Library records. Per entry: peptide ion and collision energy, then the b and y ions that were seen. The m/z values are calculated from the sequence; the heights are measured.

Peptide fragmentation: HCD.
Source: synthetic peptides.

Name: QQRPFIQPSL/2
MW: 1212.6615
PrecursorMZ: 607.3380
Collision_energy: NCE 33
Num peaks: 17
132.10 43 y(1)
219.13 249 y(2)
257.12 14 b(2)
316.19 797 y(3)
329.18 33 b(5)²⁺
385.72 36 b(6)²⁺
413.23 161 b(3)
444.25 14 y(4)
449.75 70 b(7)²⁺
498.27 19 b(8)²⁺
510.28 64 b(4)
657.35 140 b(5)
770.43 406 b(6)
801.45 6 y(7)
898.49 999 b(7)
957.55 38 y(8)
1082.57 14 b(9)

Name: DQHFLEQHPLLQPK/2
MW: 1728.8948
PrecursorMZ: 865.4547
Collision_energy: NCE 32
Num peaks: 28
147.11 122 y(1)
244.09 56 b(2)
244.17 999 y(2)
372.22 114 y(3)
381.15 943 b(3)
485.31 122 y(4)
518.24 152 b(8)²⁺
528.22 499 b(4)
566.76 70 b(9)²⁺
598.39 39 y(5)
623.30 224 b(10)²⁺
641.30 228 b(5)
675.38 55 y(11)²⁺
679.85 159 b(11)²⁺
695.45 663 y(6)
743.91 481 y(12)²⁺
770.35 243 b(6)
807.94 25 y(13)²⁺
832.50 223 y(7)
898.41 250 b(7)
960.56 149 y(8)
1035.46 335 b(8)
1089.61 271 y(9)
1202.69 417 y(10)
1245.60 91 b(10)
1349.76 333 y(11)
1358.69 150 b(11)
1486.74 234 b(12)

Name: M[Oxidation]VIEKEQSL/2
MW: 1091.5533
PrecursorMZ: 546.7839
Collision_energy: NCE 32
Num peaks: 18
132.10 265 y(1)
219.13 286 y(2)
247.11 728 b(2)
347.19 83 y(3)
360.20 468 b(3)
423.73 55 y(7)²⁺
437.72 30 b(7)²⁺
476.24 50 y(4)
481.24 16 b(8)²⁺
489.24 97 b(4)
604.33 424 y(5)
617.33 23 b(5)
733.37 656 y(6)
746.38 90 b(6)
846.46 999 y(7)
874.43 116 b(7)
945.53 97 y(8)
961.47 63 b(8)

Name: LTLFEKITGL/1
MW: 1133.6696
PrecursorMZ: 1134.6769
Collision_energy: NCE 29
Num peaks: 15
215.14 51 b(2)
290.17 14 y(3)
328.22 92 b(3)
403.26 7 y(4)
475.29 121 b(4)
531.35 240 y(5)
604.33 280 b(5)
660.39 112 y(6)
732.43 344 b(6)
807.46 76 y(7)
845.51 999 b(7)
920.55 35 y(8)
946.56 405 b(8)
1003.58 131 b(9)
1021.59 24 y(9)

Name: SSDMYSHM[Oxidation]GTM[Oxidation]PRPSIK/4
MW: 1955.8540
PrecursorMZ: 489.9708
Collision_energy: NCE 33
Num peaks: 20
147.11 999 y(1)
175.07 819 b(2)
260.20 70 y(2)
290.10 303 b(3)
349.22 57 y(6)²⁺
429.55 264 y(11)³⁺
444.28 81 y(4)
458.56 221 y(12)³⁺
501.77 388 y(9)²⁺
512.91 310 y(13)³⁺
556.59 107 y(14)³⁺
575.29 394 y(10)²⁺
594.94 476 y(15)³⁺
623.95 189 y(16)³⁺
643.82 517 y(11)²⁺
687.34 665 y(12)²⁺
697.44 360 y(6)
768.87 302 y(13)²⁺
1002.54 186 y(9)
1149.58 69 y(10)

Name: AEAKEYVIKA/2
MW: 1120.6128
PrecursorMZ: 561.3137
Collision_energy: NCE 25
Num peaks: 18
201.09 180 b(2)
218.15 481 y(2)
272.12 50 b(3)
331.23 108 y(3)
400.22 32 b(4)
425.76 27 y(7)²⁺
430.30 19 y(4)
461.27 618 y(8)²⁺
516.79 124 b(9)²⁺
525.80 233 y(9)²⁺
529.26 68 b(5)
593.37 60 y(5)
692.33 94 b(6)
722.41 116 y(6)
791.39 439 b(7)
850.50 85 y(7)
904.48 999 b(8)
921.54 229 y(8)

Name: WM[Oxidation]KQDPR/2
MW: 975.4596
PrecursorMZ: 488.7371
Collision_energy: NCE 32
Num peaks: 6
175.12 126 y(1)
272.17 999 y(2)
334.12 25 b(2)
515.26 38 y(4)
643.35 77 y(5)
705.30 69 b(5)

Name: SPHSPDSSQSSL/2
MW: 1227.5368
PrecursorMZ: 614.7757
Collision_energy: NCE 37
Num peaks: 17
110.07 136 immonium H
132.10 589 y(1)
185.09 89 b(2)
219.13 999 y(2)
306.17 77 y(3)
311.14 66 b(6)²⁺
322.15 233 b(3)
354.65 60 b(7)²⁺
398.17 82 b(8)²⁺
409.18 346 b(4)
462.20 49 b(9)²⁺
505.71 23 b(10)²⁺
621.26 204 b(6)
708.29 232 b(7)
795.33 312 b(8)
923.39 163 b(9)
1010.42 83 b(10)

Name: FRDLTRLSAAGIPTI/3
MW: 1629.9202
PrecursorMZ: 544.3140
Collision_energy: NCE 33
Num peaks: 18
132.10 112 y(1)
233.15 67 y(2)
304.18 13 b(2)
330.20 229 y(3)
395.22 9 b(6)²⁺
419.20 20 b(3)
451.76 2 b(7)²⁺
495.28 6 b(8)²⁺
530.80 12 b(9)²⁺
566.32 20 b(10)²⁺
571.34 9 y(6)
594.83 723 b(11)²⁺
651.37 999 b(12)²⁺
699.90 19 b(13)²⁺
729.41 11 y(8)
750.42 159 b(14)²⁺
789.44 3 b(6)
1188.65 14 b(11)

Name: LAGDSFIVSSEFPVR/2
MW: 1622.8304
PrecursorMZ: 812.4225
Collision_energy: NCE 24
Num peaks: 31
175.12 49 y(1)
185.13 126 b(2)
242.15 44 b(3)
274.19 12 y(2)
357.18 184 b(4)
371.24 320 y(3)
444.21 80 b(5)
517.29 3 y(9)²⁺
518.31 192 y(4)
590.82 6 y(10)²⁺
591.28 264 b(6)
634.34 6 y(11)²⁺
647.35 94 y(5)
704.36 210 b(7)
720.36 26 y(13)²⁺
734.38 264 y(6)
755.88 32 y(14)²⁺
803.43 257 b(8)
821.42 911 y(7)
890.46 31 b(9)
920.48 999 y(8)
977.49 6 b(10)
1033.57 504 y(9)
1106.54 22 b(11)
1180.64 194 y(10)
1253.60 38 b(12)
1267.67 150 y(11)
1382.70 30 y(12)
1439.72 100 y(13)
1449.73 6 b(14)
1510.75 12 y(14)